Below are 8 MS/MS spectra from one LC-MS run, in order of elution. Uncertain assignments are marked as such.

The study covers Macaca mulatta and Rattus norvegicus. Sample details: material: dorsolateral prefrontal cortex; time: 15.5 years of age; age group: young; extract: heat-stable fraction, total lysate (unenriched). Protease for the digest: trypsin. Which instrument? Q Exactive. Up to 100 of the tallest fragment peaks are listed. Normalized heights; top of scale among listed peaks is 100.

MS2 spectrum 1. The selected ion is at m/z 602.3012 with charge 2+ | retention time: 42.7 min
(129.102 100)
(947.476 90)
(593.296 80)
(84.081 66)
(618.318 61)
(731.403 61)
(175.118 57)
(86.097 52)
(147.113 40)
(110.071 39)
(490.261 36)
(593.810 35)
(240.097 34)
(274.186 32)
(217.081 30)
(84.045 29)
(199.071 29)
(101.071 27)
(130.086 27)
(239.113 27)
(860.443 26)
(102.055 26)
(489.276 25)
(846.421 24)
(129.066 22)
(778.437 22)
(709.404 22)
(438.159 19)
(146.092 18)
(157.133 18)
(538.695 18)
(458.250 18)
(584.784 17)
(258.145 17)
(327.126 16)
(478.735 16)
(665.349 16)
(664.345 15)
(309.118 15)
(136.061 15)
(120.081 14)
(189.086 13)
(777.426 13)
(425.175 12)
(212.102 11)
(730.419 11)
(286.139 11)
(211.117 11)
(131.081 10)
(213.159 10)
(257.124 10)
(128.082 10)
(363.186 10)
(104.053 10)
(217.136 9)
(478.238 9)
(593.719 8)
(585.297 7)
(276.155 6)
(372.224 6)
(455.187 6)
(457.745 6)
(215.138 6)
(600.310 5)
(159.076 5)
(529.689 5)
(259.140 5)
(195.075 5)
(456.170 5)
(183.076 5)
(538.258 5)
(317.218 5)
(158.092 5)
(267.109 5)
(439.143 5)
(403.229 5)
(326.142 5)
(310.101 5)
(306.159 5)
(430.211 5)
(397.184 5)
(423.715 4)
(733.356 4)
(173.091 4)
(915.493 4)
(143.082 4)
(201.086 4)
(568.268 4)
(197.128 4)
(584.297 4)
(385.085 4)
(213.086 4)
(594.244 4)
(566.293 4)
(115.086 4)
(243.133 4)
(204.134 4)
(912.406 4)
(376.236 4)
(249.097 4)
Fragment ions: 175.118 is y1 | 274.186 is y2 | 403.229 is y3 | 490.261 is y4 | 618.318 is y5 | 731.403 is y6 | 860.443 is y7 | 947.476 is y8 | 257.124 is b2 | 158.092 is y1-NH3 | 600.310 is y5-H2O | 239.113 is b2-H2O | 240.097 is b2-NH3 | 326.142 is b3-H2O | 327.126 is b3-NH3 | 455.187 is b4-H2O | 456.170 is b4-NH3 | 568.268 is b5-H2O | 912.406 is b8-H2O | 101.071 is a1 | 593.296 is precursor-H2O^2+ | 84.045 is immonium E-H2O | 86.097 is immonium L/I | 102.055 is immonium E
First choice: QQSELQSQ[Deamidated]VR
Estimated probability: 95%
Cleavages seen: 8 of 9 | Order taken from the database: none

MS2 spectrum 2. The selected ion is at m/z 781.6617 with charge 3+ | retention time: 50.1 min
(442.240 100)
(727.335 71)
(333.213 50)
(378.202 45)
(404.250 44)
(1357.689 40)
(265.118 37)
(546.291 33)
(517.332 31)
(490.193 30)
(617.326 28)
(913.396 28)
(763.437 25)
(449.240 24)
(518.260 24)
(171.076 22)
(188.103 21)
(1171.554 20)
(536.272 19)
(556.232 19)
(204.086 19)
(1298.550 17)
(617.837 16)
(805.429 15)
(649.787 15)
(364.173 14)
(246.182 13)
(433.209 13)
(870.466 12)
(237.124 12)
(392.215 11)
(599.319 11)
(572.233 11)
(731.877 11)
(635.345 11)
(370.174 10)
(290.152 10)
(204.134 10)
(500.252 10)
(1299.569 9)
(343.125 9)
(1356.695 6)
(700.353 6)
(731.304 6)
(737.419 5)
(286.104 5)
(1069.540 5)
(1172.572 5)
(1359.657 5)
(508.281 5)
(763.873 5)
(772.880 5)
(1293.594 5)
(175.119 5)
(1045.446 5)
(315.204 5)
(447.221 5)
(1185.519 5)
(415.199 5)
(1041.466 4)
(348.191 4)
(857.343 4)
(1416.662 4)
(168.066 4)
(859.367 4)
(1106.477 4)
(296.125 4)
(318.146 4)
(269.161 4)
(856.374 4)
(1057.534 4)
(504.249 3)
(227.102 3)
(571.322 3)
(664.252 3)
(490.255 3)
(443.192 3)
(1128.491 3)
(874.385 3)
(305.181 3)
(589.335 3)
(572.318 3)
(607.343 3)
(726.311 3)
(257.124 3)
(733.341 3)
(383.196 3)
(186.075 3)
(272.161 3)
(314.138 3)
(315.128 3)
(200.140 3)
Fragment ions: 175.119 is y1 | 442.240 is y4 | 727.335 is y7 | 364.173 is y7^2+ | 856.374 is y8 | 913.396 is y9 | 1041.466 is y10 | 1128.491 is y11 | 1185.519 is y12 | 1298.550 is y13 | 649.787 is y13^2+ | 286.104 is b3 | 343.125 is b4 | 490.193 is b5 | 731.304 is b8 | 859.367 is b9 | 556.232 is y11-NH3^2+ | 315.128 is a4 | 257.124 is int GAQ | 318.146 is int P[Oxidation]GF | 370.174 is int P[Oxidation]GAQ | 443.192 is int P[Oxidation]GSQG | 572.233 is int P[Oxidation]GSQGE
First choice: GDP[Oxidation]GFP[Oxidation]GAQGEP[Oxidation]GSQGEP[Oxidation]GDP[Oxidation]GPR
Estimated probability: 65%

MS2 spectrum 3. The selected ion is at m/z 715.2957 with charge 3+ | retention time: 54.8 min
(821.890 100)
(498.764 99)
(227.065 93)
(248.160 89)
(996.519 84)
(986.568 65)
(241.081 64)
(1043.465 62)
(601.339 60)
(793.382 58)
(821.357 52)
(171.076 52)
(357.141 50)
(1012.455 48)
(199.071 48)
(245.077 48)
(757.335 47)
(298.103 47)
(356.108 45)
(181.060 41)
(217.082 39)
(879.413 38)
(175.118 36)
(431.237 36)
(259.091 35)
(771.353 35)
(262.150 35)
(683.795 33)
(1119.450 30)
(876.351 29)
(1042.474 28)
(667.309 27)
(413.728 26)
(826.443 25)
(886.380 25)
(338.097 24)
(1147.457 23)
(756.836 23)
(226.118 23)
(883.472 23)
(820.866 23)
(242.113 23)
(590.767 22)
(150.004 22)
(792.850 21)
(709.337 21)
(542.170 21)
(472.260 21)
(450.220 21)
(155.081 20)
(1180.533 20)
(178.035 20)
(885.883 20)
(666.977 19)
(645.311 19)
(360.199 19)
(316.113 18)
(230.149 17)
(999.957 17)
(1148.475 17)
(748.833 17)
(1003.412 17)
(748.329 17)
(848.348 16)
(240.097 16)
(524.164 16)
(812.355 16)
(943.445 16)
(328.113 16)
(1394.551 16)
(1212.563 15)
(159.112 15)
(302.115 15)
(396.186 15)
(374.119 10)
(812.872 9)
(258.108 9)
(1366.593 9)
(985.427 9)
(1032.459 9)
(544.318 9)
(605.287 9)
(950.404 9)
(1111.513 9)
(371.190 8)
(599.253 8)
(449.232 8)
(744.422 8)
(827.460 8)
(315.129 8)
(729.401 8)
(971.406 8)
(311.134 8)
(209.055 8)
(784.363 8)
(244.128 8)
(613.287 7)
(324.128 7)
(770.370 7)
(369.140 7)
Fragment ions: 248.160 is y2 | 450.220 is y4 | 613.287 is y5 | 771.353 is y7 | 1043.465 is y10 | 1180.533 is y11 | 590.767 is y11^2+ | 1366.593 is y13 | 683.795 is y13^2+ | 757.335 is y14^2+ | 792.850 is y15^2+ | 821.357 is y16^2+ | 885.883 is y17^2+ | 950.404 is y18^2+ | 245.077 is b2 | 374.119 is b3 | 230.149 is y2-H2O | 748.329 is y14-H2O^2+ | 812.355 is y16-H2O^2+ | 227.065 is b2-H2O | 356.108 is b3-H2O | 542.170 is b5-H2O | 217.082 is a2 | 240.097 is int EGA-H2O | 258.108 is int EGA | 298.103 is int EEG-H2O | 316.113 is int EEG | 324.128 is int GEH | 748.833 is y14-H2O^2+ isotope | 886.380 is y17^2+ isotope
First choice: EDEEGAFGEHGSQGTYSN[Deamidated]TK
Estimated probability: 98%
Cleavages seen: 12 of 19 | Order taken from the database: E1-D2, G8-E9, G11-Q13, G14-T15, S17-N18, T19-K20

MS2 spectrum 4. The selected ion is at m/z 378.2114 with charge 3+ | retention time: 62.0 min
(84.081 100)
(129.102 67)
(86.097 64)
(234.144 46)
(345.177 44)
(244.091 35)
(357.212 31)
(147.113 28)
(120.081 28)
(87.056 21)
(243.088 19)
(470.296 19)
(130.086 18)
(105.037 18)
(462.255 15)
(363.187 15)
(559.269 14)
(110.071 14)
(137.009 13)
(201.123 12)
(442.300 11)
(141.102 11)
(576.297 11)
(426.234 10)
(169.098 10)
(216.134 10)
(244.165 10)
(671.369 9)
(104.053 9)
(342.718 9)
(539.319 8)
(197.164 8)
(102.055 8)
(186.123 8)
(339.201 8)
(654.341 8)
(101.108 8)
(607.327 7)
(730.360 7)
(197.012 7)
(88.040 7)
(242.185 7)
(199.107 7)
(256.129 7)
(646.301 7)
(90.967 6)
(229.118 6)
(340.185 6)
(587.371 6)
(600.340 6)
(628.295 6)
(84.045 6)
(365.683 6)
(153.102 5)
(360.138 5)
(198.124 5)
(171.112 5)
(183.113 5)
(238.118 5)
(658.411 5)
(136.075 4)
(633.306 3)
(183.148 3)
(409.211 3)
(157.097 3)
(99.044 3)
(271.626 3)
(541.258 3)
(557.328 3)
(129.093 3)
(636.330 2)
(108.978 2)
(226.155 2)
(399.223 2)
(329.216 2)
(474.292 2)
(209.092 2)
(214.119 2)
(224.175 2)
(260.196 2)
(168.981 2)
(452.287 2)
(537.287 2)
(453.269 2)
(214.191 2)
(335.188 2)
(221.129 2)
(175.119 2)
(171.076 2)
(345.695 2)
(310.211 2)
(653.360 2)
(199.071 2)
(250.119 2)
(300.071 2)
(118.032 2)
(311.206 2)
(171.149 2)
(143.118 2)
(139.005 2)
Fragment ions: 147.113 is y1 | 234.144 is y2 | 363.187 is y3 | 462.255 is y4 | 576.297 is y5 | 242.185 is b2 | 357.212 is b3 | 470.296 is b4 | 557.328 is b5 | 671.369 is b6 | 129.102 is y1-H2O | 130.086 is y1-NH3 | 216.134 is y2-H2O | 345.177 is y3-H2O | 559.269 is y5-NH3 | 646.301 is y6-NH3 | 224.175 is b2-H2O | 339.201 is b3-H2O | 340.185 is b3-NH3 | 452.287 is b4-H2O | 453.269 is b4-NH3 | 539.319 is b5-H2O | 653.360 is b6-H2O | 654.341 is b6-NH3 | 101.108 is a1 | 214.191 is a2 | 329.216 is a3 | 442.300 is a4 | 84.081 is immonium K-NH3 | 86.097 is immonium L/I | 87.056 is immonium N | 88.040 is immonium D
First choice: KLDLSNVQ[Deamidated]SK
Estimated probability: 99%
Cleavages seen: 8 of 9 | Order taken from the database: K1-L2

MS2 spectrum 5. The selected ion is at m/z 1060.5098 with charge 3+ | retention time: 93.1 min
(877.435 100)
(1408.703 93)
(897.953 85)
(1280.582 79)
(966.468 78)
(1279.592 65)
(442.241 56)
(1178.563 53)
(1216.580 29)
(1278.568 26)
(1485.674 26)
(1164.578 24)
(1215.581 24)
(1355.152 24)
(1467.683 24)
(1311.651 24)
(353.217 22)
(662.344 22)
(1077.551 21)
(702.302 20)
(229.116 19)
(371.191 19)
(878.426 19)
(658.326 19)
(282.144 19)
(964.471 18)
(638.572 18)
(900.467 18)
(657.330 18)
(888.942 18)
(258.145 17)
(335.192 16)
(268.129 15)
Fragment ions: 335.192 is y3 | 662.344 is y7 | 877.435 is y9 | 1077.551 is y11 | 1164.578 is y12 | 1311.651 is y13 | 1408.703 is y14 | 229.116 is b2 | 371.191 is b4 | 1485.674 is b14 | 1216.580 is y24-NH3^2+ | 282.144 is b3-H2O
First choice: EVAATEEDATRQPSPTSPFSSLSQGQAATSK at M+1
Estimated probability: 90%
Cleavages seen: 10 of 30 | Protein: LIM domain 7 (LMO7, A0A5F8A9E0) | Order taken from the database: E1-V2, T5-S14, P15-S17, S21-L22, S23-Q24, G25-A28, T29-K31

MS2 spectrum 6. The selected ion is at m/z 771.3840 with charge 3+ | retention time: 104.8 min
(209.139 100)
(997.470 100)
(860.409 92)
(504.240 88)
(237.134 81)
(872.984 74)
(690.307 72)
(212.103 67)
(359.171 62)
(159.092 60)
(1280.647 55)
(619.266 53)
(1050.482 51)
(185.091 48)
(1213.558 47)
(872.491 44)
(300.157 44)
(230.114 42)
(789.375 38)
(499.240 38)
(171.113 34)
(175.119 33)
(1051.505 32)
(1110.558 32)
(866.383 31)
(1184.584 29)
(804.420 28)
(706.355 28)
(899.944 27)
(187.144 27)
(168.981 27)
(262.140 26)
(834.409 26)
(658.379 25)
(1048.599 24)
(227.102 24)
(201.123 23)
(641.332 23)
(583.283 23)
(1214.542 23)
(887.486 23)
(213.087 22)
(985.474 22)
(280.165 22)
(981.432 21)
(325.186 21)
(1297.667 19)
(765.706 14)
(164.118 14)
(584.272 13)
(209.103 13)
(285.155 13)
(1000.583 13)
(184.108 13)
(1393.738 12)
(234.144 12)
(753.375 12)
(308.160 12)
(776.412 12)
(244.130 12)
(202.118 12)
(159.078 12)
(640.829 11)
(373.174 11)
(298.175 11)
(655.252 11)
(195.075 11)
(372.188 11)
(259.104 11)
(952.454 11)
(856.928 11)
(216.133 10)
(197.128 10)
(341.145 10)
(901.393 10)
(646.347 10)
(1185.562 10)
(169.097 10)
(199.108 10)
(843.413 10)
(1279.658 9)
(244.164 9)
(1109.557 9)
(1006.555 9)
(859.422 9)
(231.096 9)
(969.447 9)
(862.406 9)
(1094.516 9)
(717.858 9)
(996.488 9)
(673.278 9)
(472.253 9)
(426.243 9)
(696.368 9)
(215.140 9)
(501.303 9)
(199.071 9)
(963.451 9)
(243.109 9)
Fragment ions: 262.140 is y2 | 504.240 is y4 | 619.266 is y5 | 690.307 is y6 | 789.375 is y7 | 860.409 is y8 | 997.470 is y9 | 499.240 is y9^2+ | 1110.558 is y10 | 1280.647 is y12 | 640.829 is y12^2+ | 1393.738 is y13 | 776.412 is y15^2+ | 899.944 is y17^2+ | 985.474 is y19^2+ | 230.114 is b2 | 244.130 is y2-H2O | 372.188 is y3-H2O | 373.174 is y3-NH3 | 673.278 is y6-NH3 | 212.103 is b2-H2O | 213.087 is b2-NH3 | 325.186 is b3-H2O | 583.283 is b6-H2O | 584.272 is b6-NH3 | 901.393 is b9-H2O | 1184.584 is b12-H2O | 1185.562 is b12-NH3 | 1297.667 is b13-H2O | 717.858 is b14-H2O^2+ | 753.375 is b15-H2O^2+ | 202.118 is a2 | 765.706 is precursor-NH3^3+ | 159.078 is int GT | 171.113 is int IG | 187.144 is int TI-CO | 197.128 is int TI-H2O | 209.103 is int HA | 215.140 is int TI | 243.109 is int NQ | 259.104 is int GNS | 285.155 is int IGN
First choice: QTIGNSC[Carbamidomethyl]GTIGLIHAVAN[Deamidated]NQDK
Estimated probability: 95%
Cleavages seen: 14 of 21 | Order taken from the database: Q1-T2, G4-N5, S6-C7, G8-T9, G11-L12, N19-Q20, D21-K22

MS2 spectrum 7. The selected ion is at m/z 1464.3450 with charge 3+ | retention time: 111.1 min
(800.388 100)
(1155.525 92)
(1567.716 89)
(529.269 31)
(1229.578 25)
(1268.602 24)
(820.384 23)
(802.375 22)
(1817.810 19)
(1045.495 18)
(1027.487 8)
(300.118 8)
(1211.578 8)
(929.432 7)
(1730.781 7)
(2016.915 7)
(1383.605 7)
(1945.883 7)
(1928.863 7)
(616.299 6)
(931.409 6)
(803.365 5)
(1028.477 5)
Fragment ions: 529.269 is y4 | 616.299 is y5 | 800.388 is y7 | 929.432 is y8 | 1155.525 is y10 | 1268.602 is y11 | 1567.716 is y14 | 1730.781 is y15 | 1817.810 is y16 | 1945.883 is y17 | 2016.915 is y18 | 820.384 is b7 | 1045.495 is b9 | 1229.578 is b11 | 1928.863 is y17-NH3 | 802.375 is b7-H2O | 803.365 is b7-NH3 | 1027.487 is b9-H2O | 1028.477 is b9-NH3 | 1211.578 is b11-H2O | 300.118 is int PSD
First choice: EFQTGKEPQPSPPAQETGYSTLAQSYPSDLPEEPSSPQER at M+1
Estimated probability: 80%
Other possibilities: EFQTGKEPQPSPPAQ[Deamidated]ETGYSTLAQSYPSDLPEEPSSPQER (prob. 5%)
Deamidation and a 13C precursor both add about 1 Da.

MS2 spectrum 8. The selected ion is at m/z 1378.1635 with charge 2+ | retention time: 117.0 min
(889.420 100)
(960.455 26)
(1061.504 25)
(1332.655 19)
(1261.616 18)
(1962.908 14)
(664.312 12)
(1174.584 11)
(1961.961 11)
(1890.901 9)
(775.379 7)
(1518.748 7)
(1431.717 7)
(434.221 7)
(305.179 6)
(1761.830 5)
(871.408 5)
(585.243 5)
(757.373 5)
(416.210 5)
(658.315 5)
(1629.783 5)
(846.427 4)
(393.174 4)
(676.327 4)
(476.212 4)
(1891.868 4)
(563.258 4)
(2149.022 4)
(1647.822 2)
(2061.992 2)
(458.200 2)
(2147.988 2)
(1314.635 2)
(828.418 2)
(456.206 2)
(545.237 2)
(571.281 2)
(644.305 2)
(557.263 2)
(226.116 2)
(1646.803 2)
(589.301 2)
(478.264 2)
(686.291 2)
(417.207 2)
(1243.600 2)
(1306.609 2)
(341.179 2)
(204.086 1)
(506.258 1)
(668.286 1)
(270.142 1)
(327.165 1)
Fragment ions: 305.179 is y3 | 434.221 is y4 | 563.258 is y5 | 664.312 is y6 | 889.420 is y8 | 960.455 is y9 | 1061.504 is y10 | 1174.584 is y11 | 1261.616 is y12 | 1332.655 is y13 | 1431.717 is y14 | 1518.748 is y15 | 1891.868 is y18 | 1962.908 is y19 | 2061.992 is y20 | 2149.022 is y21 | 506.258 is b5 | 416.210 is y4-H2O | 871.408 is y8-H2O | 1243.600 is y12-H2O | 1314.635 is y13-H2O | 658.315 is y13-NH3^2+ | 1629.783 is y16-H2O | 270.142 is b3-H2O | 417.207 is b4-H2O | 589.301 is b6-H2O | 676.327 is b7-H2O | 846.427 is b9-H2O | 478.264 is a5 | 226.116 is int PQ | 327.165 is int PQT | 393.174 is int SSFA | 456.206 is int PQTE | 585.243 is int PQTEE | 686.291 is int PQTEET
First choice: LSSFATSVAEDQ[Deamidated]SVASLTAPQTEETGK
Estimated probability: 50%
Other possibilities: LSSFATSVAEDQSVASLTAPQTEETGK at M+1 (prob. 15%)
Deamidation and a 13C precursor both add about 1 Da.